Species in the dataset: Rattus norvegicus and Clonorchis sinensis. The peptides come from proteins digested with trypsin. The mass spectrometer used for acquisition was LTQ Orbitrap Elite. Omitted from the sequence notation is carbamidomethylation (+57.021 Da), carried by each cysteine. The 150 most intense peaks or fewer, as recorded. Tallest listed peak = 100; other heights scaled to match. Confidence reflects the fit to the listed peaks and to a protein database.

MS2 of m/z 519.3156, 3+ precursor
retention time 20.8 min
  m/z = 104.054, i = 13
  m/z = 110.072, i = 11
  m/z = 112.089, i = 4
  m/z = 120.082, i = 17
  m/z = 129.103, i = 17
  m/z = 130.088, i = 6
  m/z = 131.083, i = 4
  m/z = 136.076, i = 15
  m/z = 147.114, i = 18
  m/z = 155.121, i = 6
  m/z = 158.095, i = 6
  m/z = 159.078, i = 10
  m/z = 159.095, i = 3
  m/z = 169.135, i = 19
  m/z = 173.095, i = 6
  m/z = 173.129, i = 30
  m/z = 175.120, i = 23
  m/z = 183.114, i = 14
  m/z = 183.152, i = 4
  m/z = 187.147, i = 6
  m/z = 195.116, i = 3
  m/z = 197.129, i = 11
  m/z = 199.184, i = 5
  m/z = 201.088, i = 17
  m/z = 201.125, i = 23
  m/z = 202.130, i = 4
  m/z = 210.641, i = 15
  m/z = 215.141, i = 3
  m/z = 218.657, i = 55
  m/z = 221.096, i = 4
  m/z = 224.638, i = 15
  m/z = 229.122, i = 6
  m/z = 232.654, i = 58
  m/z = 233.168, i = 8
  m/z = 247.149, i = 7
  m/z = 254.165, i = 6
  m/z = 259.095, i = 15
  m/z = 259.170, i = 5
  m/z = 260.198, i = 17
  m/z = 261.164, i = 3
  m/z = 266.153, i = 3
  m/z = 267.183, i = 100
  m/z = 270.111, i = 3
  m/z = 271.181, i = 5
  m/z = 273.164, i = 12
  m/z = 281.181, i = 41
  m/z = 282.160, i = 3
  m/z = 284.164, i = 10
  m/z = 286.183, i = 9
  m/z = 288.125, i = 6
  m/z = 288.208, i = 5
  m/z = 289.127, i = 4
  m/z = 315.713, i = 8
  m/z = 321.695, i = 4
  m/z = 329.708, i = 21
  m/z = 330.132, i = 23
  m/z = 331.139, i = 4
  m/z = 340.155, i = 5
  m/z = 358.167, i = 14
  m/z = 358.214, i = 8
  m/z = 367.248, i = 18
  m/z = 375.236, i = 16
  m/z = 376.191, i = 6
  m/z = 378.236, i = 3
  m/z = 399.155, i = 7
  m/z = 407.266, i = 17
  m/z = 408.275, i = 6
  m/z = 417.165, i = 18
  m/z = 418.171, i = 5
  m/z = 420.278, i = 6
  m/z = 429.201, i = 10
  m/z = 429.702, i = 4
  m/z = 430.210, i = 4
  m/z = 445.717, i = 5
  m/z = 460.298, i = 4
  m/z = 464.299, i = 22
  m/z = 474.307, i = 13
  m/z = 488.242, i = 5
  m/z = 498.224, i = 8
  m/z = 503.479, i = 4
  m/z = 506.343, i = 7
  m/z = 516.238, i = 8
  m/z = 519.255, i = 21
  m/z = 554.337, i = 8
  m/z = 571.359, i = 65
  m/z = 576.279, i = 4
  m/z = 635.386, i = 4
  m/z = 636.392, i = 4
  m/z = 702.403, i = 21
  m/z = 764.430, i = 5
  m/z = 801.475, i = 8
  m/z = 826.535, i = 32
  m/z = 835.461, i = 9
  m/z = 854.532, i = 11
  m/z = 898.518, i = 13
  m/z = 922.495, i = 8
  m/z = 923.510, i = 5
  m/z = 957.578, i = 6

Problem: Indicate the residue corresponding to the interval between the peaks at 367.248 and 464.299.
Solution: The residue mass of proline (P) is 97.053, which matches the gap of 97.051.

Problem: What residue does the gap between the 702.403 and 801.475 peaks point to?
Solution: The gap is 99.072, which matches valine (V), residue mass 99.068.

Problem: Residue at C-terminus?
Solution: Arginine (R).

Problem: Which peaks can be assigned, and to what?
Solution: 175.120 = y1 | 288.208 = y2 | 375.236 = y3 | 474.307 = y4 | 571.359 = y5 | 286.183 = y5^2+ | 702.403 = y6 | 801.475 = y7 | 898.518 = y8 | 367.248 = b3 | 464.299 = b4 | 232.654 = b4^2+ | 281.181 = b5^2+ | 329.708 = b6^2+ | 378.236 = b7^2+ | 854.532 = b8 | 158.095 = y1-17 | 271.181 = y2-17 | 358.214 = y3-17 | 554.337 = y5-17 | 183.152 = a2 | 826.535 = a8 | 266.153 = PVS-18 internal | 284.164 = PVS internal | 104.054 = Imm-M | 112.089 = Imm-R-17

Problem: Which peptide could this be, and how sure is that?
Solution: LPRPPPPVMPVSLR (99%)